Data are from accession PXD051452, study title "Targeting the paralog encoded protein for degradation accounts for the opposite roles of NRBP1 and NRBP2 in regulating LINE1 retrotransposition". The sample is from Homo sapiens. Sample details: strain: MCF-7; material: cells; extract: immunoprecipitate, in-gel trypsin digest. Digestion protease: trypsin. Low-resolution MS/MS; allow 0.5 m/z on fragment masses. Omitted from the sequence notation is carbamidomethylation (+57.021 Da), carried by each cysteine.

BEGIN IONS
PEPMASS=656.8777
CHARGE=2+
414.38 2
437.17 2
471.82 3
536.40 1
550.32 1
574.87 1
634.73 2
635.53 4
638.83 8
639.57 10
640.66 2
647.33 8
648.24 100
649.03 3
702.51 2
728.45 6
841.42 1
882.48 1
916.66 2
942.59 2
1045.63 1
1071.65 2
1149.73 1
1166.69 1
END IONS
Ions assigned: none made
Shortlist: no peptide assigned
Precursor neutral mass: 1311.741 Da